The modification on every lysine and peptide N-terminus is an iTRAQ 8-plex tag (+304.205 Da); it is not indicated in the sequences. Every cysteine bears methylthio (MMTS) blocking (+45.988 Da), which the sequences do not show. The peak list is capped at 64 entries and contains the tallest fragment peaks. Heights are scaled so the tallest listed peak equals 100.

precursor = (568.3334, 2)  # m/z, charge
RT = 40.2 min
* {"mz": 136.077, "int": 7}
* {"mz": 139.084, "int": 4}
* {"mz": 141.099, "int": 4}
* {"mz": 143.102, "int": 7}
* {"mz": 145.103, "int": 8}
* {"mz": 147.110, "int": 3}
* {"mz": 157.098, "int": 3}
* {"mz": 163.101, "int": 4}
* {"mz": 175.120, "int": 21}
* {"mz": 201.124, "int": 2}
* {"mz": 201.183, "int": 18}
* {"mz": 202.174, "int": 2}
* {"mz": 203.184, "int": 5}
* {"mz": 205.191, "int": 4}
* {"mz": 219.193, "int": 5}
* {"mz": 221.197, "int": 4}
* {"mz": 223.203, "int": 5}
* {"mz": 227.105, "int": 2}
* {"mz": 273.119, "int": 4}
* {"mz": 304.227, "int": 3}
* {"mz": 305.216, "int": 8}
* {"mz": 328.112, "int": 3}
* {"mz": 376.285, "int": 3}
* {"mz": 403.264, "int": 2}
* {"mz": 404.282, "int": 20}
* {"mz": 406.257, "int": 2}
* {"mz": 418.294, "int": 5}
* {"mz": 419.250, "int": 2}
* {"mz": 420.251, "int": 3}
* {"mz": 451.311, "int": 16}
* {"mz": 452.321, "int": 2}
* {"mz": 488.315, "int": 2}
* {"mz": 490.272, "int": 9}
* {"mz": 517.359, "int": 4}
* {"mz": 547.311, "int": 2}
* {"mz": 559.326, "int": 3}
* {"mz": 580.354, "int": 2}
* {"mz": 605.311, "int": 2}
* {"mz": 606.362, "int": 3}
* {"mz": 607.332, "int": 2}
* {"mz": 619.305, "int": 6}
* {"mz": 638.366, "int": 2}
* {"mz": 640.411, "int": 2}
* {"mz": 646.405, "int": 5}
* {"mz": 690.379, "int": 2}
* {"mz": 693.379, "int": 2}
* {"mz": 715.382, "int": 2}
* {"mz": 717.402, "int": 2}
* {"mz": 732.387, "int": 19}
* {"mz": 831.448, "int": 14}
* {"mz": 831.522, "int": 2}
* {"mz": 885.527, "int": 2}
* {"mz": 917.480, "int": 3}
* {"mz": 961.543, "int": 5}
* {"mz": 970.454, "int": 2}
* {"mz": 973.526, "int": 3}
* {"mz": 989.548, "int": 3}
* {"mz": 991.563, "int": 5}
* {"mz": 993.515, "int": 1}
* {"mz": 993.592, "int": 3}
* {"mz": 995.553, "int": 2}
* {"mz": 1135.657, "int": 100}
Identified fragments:
y1+ +R	175.120
y4+ +SLD	490.272
y5+ +E	619.305
y6+ +L	732.387
b1+ +V	404.282
b2+ +L	517.359
b3+ +E	646.405
b6+ +SLD	961.543
y2-NH3+	273.119
a1+	376.285
precursor-H2O++	559.326
precursor+	1135.657
Candidate sequences:
1. VLESLDR - 0.80
2. none of these - 0.20
Neutral mass: 1134.652 Da

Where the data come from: Material from Homo sapiens was analysed. Sample details: strain: Calu-3; material: cells. Cleavage enzyme: trypsin. Tandem mass spectra were obtained on TripleTOF 5600.